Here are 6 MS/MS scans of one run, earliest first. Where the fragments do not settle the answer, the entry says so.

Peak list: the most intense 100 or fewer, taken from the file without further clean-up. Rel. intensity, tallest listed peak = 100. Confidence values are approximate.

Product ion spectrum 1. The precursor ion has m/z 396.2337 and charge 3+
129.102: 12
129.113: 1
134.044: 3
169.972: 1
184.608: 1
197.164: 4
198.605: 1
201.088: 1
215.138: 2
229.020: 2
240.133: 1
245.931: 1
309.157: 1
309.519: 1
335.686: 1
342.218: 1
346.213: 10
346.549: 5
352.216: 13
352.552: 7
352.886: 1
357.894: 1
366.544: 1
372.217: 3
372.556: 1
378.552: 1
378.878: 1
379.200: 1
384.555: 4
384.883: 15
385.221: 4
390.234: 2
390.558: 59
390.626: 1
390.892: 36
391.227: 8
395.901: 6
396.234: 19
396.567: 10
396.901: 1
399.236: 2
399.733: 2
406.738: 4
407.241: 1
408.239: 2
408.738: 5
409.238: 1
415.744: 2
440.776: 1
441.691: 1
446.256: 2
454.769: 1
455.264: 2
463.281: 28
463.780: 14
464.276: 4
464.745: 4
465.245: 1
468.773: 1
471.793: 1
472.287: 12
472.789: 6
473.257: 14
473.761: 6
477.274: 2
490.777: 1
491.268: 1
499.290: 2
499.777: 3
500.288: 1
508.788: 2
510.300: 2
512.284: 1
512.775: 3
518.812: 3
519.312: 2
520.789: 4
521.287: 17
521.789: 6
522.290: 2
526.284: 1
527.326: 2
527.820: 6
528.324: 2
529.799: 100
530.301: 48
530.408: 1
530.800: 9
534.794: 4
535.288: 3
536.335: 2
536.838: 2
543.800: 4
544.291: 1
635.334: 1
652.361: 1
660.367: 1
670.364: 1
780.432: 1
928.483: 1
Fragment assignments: 129.113 (immonium R) | 134.044 (y1) | 390.234 (parent-H2O(3+)) | 390.558 (parent-NH3(3+)) | 390.892 (parent-NH3(3+) iso1) | 391.227 (parent-NH3(3+) iso2) | 396.234 (parent(3+)) | 396.567 (parent(3+) iso1) | 396.901 (parent(3+) iso2) | 399.236 (internal-LER) | 408.738 (y6(2+)) | 409.238 (y6(2+) iso1) | 454.769 (b7-NH3(2+)) | 463.281 (b7(2+)) | 463.780 (b7(2+) iso1) | 464.745 (y7-NH3(2+)) | 465.245 (y7-NH3(2+) iso1) | 473.257 (y7(2+)) | 473.761 (y7(2+) iso1) | 510.300 (b4-NH3) | 518.812 (b8-NH3(2+)) | 519.312 (b8-NH3(2+) iso1) | 520.789 (y8-H2O(2+)) | 521.287 (y8-NH3(2+)) | 521.789 (y8-NH3(2+) iso1) | 522.290 (y8-NH3(2+) iso2) | 527.326 (b4) | 529.799 (y8(2+)) | 530.301 (y8(2+) iso1) | 530.800 (y8(2+) iso2) | 660.367 (y5) | 928.483 (y7-NH3)
Possible identities: {"KLERLREKD": "98%"}
Neutral mass: 1185.679 Da

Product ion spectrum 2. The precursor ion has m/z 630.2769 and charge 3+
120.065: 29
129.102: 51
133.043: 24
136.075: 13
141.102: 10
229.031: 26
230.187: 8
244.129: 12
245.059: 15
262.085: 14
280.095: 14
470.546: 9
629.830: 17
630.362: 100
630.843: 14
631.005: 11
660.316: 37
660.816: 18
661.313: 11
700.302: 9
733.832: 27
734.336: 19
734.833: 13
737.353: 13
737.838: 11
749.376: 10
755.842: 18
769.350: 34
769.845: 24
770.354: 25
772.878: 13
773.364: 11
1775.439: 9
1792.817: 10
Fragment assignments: nothing assigned
Possible identities: unidentified
Neutral mass: 1887.809 Da

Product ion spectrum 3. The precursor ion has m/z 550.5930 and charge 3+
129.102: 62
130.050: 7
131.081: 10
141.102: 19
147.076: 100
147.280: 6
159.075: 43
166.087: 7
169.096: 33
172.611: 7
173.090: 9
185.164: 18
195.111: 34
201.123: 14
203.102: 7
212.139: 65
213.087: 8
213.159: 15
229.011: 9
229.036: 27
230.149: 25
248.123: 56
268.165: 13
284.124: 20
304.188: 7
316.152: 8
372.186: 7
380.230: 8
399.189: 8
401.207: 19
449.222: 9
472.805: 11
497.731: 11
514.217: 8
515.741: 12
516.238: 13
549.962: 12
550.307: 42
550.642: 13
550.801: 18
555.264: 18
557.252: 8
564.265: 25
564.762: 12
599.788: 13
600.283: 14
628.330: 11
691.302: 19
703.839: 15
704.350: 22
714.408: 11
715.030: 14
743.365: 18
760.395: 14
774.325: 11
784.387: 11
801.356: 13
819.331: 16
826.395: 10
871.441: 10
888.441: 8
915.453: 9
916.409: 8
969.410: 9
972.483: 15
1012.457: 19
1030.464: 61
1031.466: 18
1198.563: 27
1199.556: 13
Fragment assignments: 130.050 (y1-NH3) | 147.076 (y1) | 173.090 (b3(2+)) | 230.149 (a2) | 248.123 (y2) | 514.217 (y4) | 515.741 (y8(2+)) | 516.238 (y8(2+) iso1) | 1012.457 (y8-H2O) | 1030.464 (y8) | 1031.466 (y8 iso1)
Possible identities: {"KESM[Oxidation]KQKMEEHTQ": "50%", "KESMKQKM[Oxidation]EEHTQ": "10%", "none of these": "40%"}
The doubt is over which residue is modified.
Neutral mass: 1648.757 Da

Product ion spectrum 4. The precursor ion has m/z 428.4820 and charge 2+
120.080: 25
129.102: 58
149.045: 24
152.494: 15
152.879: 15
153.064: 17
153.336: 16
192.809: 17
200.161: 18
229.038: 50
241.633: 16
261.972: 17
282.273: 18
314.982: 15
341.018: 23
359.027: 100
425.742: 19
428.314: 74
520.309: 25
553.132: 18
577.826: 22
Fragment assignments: nothing assigned
Possible identities: unassigned
Neutral mass: 854.949 Da

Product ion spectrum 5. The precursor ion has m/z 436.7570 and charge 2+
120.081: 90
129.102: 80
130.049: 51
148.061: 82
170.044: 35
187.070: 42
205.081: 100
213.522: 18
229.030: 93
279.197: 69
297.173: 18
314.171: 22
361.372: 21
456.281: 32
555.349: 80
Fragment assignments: 130.049 (y1-H2O) | 148.061 (y1) | 187.070 (y2-H2O) | 205.081 (y2) | 314.171 (internal-VDV) | 456.281 (b4) | 555.349 (b5)
Possible identities: {"KIVDVIGE": "95%"}
Neutral mass: 871.499 Da

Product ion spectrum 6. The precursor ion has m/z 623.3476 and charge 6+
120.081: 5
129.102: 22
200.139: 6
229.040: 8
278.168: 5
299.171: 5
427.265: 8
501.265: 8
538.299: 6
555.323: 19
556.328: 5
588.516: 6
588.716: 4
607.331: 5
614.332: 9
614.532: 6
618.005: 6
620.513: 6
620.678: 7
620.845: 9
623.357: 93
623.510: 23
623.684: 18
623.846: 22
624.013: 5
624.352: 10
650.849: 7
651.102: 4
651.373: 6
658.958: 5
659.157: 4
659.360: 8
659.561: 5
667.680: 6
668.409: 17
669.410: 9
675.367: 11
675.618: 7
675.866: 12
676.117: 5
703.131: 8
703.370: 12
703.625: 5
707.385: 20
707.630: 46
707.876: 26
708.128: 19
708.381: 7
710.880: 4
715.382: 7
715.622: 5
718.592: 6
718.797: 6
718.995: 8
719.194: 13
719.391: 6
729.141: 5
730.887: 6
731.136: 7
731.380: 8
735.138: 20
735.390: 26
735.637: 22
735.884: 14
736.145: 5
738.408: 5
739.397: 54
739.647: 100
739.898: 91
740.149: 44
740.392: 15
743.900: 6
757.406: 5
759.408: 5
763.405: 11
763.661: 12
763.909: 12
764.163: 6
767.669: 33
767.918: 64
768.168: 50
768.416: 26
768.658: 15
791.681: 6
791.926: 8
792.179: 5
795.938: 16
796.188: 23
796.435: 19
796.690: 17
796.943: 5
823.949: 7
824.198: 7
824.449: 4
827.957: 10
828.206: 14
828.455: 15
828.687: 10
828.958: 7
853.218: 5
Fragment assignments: 120.081 (b2-H2O(2+)) | 278.168 (b5(2+)) | 427.265 (b4) | 538.299 (b5-NH3) | 555.323 (b5) | 556.328 (b5 iso1) | 620.513 (parent-NH3(6+)) | 620.678 (parent-NH3(6+) iso1) | 620.845 (parent-NH3(6+) iso2) | 651.373 (b6-NH3) | 667.680 (y16(3+)) | 668.409 (b6) | 669.410 (b6 iso1)
Possible identities: {"KQAVQILQQVTVRLEERIRQASSQPRREYQP": "60%", "none of these": "40%"}
Neutral mass: 3734.042 Da

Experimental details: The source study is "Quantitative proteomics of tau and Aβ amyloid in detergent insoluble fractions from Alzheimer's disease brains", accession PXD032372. The sample was obtained from Homo sapiens. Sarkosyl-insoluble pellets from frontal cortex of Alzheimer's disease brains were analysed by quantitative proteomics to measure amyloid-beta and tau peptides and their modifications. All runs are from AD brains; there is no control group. 1% sarkosyl extraction of frontal cortex, 100,000g pellet, trypsin or Lys-N digestion, stable isotope labelled standards, label-free LC-MS/MS on Orbitrap. Sample details: material: frontal cortex; clinical group: Alzheimer's disease. Proteins were cut into peptides with Lys-N. How were the spectra acquired? On Orbitrap Eclipse, using HCD.